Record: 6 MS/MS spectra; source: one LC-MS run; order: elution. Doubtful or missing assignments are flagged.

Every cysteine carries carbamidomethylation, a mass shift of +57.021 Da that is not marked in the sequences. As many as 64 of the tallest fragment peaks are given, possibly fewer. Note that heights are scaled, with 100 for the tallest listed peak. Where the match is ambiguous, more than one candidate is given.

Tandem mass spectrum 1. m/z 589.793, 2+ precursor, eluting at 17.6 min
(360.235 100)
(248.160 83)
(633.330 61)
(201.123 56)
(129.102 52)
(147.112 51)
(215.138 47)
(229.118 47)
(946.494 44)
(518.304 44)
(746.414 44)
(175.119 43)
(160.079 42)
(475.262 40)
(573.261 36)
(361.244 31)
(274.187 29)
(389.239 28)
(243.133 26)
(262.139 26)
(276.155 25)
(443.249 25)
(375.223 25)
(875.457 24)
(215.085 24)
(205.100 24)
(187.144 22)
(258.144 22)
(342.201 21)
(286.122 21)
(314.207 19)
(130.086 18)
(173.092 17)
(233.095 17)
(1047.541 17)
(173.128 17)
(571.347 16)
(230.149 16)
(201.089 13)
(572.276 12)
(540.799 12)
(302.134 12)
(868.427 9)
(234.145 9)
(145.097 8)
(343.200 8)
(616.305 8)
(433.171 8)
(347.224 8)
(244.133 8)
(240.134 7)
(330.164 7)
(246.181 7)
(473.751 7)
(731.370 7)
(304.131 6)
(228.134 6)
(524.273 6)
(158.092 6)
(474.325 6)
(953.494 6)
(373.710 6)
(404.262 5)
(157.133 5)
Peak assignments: y5 = 633.330, y8 = 946.494, y4 = 518.304, y6 = 746.414, y1 = 175.119, y7 = 875.457, b2-H2O = 215.085, a2 = 205.100, b3-H2O = 286.122, b2 = 233.095, y9 = 1047.541, internal TAE = 302.134, y5-NH3 = 616.305, b4 = 433.171, y8^2 = 473.751, b3 = 304.131, y9^2 = 524.273, y1-NH3 = 158.092, y6^2 = 373.710, y3 = 404.262
Proposed sequence: MTAELN(deam)NTKR [confident, 98%]
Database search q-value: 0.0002
Species: Mus musculus

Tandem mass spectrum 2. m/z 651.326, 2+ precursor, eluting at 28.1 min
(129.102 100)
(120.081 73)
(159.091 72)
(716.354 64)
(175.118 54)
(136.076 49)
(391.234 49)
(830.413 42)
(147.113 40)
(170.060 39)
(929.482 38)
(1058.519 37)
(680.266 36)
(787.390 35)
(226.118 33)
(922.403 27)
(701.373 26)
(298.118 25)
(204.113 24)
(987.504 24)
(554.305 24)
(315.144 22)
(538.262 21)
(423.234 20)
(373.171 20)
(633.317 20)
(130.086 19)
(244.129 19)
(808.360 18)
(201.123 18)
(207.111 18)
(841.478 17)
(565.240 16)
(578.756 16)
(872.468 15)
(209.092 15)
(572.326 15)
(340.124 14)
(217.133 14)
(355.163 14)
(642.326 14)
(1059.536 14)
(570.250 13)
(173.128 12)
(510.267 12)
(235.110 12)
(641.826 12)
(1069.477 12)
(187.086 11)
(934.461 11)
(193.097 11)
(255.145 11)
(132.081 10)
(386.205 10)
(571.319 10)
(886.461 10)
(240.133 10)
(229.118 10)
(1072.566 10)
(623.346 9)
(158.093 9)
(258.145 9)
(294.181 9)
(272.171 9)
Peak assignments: y1-H2O = 129.102, Imm-W = 159.091, y6 = 716.354, y1 = 147.113, y7 = 787.390, b2-NH3 = 298.118, y9 = 987.504, b2 = 315.144, y1-NH3 = 130.086, parent-H2O^2 = 642.326, internal PSEQQ = 570.250, y3-NH3 = 386.205, y8 = 886.461, y2-NH3 = 258.145
Proposed sequence: WQTVAPSEQQK [fairly confident, 95%]
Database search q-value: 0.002
Species: Mus musculus
Apparently also in the isolation window: DKEVEFGGPAPR, 2+, precursor 651.33. Ions: y1 = 175.118, b2 = 244.129, y2 = 272.171, b3 = 373.171, y6 = 554.305, y7 = 701.373, y8 = 830.413, y9 = 929.482, y10 = 1058.519

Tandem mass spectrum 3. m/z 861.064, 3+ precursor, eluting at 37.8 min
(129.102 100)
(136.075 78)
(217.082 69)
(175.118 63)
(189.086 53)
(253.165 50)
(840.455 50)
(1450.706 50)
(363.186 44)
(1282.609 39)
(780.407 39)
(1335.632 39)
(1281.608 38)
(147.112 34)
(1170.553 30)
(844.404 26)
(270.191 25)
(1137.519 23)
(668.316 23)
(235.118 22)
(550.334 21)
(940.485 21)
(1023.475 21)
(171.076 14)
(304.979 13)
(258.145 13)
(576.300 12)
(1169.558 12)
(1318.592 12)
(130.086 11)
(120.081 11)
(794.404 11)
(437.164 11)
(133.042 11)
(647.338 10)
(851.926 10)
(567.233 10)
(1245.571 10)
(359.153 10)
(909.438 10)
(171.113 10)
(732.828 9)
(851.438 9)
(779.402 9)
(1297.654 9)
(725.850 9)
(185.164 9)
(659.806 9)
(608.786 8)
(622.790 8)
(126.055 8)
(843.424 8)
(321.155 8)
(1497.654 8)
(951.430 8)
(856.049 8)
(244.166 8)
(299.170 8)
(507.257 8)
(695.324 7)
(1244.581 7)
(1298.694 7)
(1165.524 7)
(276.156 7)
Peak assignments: y1-H2O = 129.102, Imm-Y = 136.075, b2 = 217.082, a2 = 189.086, y3 = 363.186, y12 = 1335.632, y1 = 147.112, y10 = 1137.519, y12^2 = 668.316, y9 = 1023.475, y2-H2O = 258.145, y5 = 576.300, y12-NH3 = 1318.592, y1-NH3 = 130.086, Imm-F = 120.081, y7 = 794.404, b4 = 437.164, Imm-C(cam) = 133.042, y6 = 647.338, internal PHTAC = 567.233, y8 = 909.438, y12-NH3^2 = 659.806, b11^2 = 622.790, y17^2 = 951.430, b9^2 = 507.257, b11 = 1244.581, y2 = 276.156
Proposed sequence: SEYGLKPHTACPTNNDFANVSEK picked at isotope +2 [confident, 99%]
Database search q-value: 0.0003
Species: Mus musculus

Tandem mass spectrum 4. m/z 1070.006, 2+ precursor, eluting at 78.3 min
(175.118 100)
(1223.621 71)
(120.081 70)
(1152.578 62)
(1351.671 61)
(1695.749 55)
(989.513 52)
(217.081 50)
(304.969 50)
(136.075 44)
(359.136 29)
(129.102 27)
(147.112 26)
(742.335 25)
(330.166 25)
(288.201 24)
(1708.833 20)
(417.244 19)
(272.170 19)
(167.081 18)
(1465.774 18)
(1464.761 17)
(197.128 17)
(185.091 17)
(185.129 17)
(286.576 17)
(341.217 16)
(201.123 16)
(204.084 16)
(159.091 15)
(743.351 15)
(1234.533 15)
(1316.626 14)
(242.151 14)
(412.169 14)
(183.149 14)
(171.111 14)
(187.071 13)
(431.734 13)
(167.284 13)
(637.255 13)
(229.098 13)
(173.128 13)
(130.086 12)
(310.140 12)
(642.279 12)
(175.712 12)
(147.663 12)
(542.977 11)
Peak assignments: y1 = 175.118, y10 = 1223.621, y9 = 1152.578, y11 = 1351.671, y8 = 989.513, Imm-Y = 136.075, b3 = 359.136, y2 = 288.201, y14 = 1708.833, y3 = 417.244, y12 13C = 1465.774, y12 = 1464.761, internal LQ = 242.151, internal AD = 187.071
Proposed sequence: CPTADELQAYTTQLEELR picked at isotope +1 [confident, 99%]
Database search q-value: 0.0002
Species: Mus musculus

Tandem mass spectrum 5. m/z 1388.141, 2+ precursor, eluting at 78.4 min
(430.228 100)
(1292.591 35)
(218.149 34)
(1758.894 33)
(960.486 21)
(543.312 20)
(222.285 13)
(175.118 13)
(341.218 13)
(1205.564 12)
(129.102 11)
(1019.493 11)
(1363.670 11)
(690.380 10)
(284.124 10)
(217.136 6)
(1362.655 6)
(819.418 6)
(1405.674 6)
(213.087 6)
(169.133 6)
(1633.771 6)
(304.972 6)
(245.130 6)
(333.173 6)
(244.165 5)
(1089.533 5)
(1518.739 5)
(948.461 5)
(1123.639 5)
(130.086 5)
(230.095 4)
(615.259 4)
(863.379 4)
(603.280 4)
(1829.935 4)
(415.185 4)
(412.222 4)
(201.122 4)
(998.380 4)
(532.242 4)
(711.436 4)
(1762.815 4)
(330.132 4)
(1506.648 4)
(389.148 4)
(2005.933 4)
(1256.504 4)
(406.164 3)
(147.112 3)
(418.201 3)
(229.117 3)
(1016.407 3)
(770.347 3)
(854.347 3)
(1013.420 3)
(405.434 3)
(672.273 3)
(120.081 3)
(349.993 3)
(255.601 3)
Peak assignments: y4 = 430.228, y12 = 1292.591, y2 = 218.149, y5 = 543.312, y11 = 1205.564, y1-H2O = 129.102, y9 = 1019.493, y6 = 690.380, internal PDA = 284.124, a2 = 217.136, y7 = 819.418, y13 = 1405.674, internal PD = 213.087, y15 = 1633.771, b2 = 245.130, y3 = 333.173, y14 = 1518.739, y8 = 948.461, y1-NH3 = 130.086, y4-H2O = 412.222, y2-NH3 = 201.122, y16 = 1762.815, b11 = 1256.504, y1 = 147.112, internal DL = 229.117, b7 = 770.347, Imm-F = 120.081
Proposed sequence: IMSTSSYNQEDLISGEAEEFLPDAK picked at isotope +1 [fairly confident, 95%]
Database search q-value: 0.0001
Species: Mus musculus

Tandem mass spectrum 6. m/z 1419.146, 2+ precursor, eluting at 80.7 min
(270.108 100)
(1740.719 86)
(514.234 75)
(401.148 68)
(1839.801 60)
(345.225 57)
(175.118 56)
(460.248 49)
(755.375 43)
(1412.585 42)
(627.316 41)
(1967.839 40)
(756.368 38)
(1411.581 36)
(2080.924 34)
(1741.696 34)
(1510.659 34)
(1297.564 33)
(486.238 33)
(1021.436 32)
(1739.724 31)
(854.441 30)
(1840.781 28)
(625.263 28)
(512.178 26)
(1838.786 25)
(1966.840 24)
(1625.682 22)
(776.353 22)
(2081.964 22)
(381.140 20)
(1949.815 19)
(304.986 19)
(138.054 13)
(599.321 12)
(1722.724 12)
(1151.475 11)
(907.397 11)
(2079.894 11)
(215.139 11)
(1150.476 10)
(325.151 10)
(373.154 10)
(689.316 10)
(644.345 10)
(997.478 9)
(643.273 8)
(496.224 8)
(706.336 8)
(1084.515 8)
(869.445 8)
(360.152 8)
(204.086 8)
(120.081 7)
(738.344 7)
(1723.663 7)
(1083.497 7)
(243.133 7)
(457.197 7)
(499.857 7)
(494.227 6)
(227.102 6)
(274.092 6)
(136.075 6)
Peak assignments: internal PGD = 270.108, y15 13C = 1740.719, internal PGDML = 514.234, internal PGDM = 401.148, y16 13C = 1839.801, y3 = 345.225, y1 = 175.118, y4 = 460.248, y12 13C = 1412.585, internal PGDMLL = 627.316, y17 13C = 1967.839, b7 = 756.368, y12 = 1411.581, y13 = 1510.659, y11 = 1297.564, y9 = 1021.436, y15 = 1739.724, b6-H2O = 625.263, y16 = 1838.786, y17 = 1966.840, y14 = 1625.682, y7 = 776.353, y17-NH3 = 1949.815, y15-NH3 = 1722.724, y10 13C = 1151.475, y8 = 907.397, a2 = 215.139, y10 = 1150.476, y6 = 689.316, b6 = 643.273, b8 = 869.445, Imm-F = 120.081, b7-H2O = 738.344, b2 = 243.133, b5-H2O = 494.227
Proposed sequence: IEPGDMLLQVNDVNFENMSNDDAVR picked at isotope +2 [leaning, 65%]; IEPGDMLLQVN(deam)DVNFENMSNDDAVR picked at isotope +1 [doubtful, 25%]; IEPGDMLLQ(deam)VNDVNFENMSNDDAVR picked at isotope +1 [doubtful, 10%]
Species: Mus musculus

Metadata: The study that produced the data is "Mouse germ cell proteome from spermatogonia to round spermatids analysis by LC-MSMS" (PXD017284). The specimen is from Mus musculus. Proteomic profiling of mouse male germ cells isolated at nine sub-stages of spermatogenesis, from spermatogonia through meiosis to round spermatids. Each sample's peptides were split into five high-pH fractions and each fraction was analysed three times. Sample details: material: male germ cells; time: round spermatids; fraction: fraction 1. The digesting enzyme was trypsin. The instrument was Q Exactive HF, and the fragmentation method was HCD.